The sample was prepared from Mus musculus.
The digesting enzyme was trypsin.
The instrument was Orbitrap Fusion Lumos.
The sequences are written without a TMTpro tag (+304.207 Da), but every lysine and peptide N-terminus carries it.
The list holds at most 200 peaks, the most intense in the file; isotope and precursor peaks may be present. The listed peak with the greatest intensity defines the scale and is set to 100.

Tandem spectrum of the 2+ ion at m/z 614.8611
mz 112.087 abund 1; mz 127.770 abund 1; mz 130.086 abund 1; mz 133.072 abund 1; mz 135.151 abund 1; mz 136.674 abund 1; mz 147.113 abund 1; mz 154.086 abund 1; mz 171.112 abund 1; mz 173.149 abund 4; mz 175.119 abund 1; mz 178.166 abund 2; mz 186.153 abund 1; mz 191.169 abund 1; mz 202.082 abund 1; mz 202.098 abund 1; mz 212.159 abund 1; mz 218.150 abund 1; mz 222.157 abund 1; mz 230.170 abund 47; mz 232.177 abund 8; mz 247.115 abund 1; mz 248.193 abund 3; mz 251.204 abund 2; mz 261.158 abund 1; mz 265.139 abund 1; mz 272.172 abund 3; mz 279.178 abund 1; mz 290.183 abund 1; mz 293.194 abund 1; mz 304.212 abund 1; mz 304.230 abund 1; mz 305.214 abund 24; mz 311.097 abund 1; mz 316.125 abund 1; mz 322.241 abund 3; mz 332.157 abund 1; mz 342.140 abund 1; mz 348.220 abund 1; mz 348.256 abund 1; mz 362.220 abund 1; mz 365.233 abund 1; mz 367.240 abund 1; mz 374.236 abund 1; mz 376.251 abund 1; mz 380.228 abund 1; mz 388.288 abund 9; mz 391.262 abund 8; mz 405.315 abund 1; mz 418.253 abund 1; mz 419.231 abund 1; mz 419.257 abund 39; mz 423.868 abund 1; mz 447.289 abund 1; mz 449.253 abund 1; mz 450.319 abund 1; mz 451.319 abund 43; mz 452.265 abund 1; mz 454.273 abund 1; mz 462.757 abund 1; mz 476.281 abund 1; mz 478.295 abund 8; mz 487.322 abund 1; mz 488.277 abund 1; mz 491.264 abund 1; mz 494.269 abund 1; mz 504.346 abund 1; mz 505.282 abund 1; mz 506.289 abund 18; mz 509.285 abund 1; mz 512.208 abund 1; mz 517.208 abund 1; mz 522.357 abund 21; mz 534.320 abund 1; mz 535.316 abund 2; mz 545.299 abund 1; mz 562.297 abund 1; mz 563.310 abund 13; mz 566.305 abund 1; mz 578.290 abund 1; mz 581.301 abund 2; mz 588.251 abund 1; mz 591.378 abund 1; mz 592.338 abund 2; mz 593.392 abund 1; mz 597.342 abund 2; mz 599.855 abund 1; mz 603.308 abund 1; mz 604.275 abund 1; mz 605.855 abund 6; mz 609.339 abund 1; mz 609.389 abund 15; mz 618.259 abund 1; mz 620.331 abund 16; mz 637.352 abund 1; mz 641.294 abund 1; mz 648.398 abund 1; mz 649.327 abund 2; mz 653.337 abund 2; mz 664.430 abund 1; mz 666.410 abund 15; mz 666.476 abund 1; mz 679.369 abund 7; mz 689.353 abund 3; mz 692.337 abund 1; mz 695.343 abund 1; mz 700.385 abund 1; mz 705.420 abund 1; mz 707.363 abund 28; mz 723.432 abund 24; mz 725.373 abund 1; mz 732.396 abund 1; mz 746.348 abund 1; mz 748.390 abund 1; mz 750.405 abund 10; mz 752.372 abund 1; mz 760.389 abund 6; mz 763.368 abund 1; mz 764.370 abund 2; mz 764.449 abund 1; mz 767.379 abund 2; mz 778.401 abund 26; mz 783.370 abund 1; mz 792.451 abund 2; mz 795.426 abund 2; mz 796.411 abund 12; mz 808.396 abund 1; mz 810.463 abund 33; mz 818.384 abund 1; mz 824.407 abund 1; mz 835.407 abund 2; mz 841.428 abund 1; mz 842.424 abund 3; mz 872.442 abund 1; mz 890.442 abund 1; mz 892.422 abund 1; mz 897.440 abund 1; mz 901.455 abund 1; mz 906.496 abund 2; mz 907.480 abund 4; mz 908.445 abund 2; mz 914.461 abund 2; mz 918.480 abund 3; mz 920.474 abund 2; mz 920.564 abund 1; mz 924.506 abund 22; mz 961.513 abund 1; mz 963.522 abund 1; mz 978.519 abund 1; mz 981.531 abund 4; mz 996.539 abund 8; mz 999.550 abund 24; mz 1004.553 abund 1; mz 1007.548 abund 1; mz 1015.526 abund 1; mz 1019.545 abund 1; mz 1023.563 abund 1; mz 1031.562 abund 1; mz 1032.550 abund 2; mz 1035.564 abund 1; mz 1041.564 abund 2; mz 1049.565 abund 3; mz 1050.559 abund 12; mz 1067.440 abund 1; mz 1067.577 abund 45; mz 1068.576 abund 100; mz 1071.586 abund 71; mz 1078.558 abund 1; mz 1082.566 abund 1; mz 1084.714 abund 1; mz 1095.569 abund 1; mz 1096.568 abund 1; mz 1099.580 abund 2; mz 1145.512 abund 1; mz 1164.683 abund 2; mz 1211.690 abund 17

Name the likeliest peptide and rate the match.
NSGGSAK
Estimated confidence: 99%
Other contenders: none in contention

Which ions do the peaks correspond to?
[(451.319, "y1"), (522.357, "y2"), (609.389, "y3"), (666.410, "y4"), (723.432, "y5"), (362.220, "y5++"), (810.463, "y6"), (419.257, "b1"), (506.289, "b2"), (563.310, "b3"), (620.331, "b4"), (707.363, "b5"), (778.401, "b6"), (504.346, "y2-H2O"), (591.378, "y3-H2O"), (648.398, "y4-H2O"), (705.420, "y5-H2O"), (792.451, "y6-H2O"), (488.277, "b2-H2O"), (545.299, "b3-H2O"), (603.308, "b4-NH3"), (689.353, "b5-H2O"), (760.389, "b6-H2O"), (391.262, "a1"), (478.295, "a2"), (535.316, "a3"), (592.338, "a4"), (679.369, "a5"), (750.405, "a6"), (605.855, "precursor-H2O++"), (202.082, "internal SGG"), (305.214, "whole tag"), (135.151, "tag reporter")]

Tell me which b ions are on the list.
b1, b2, b3, b4, b5 and b6.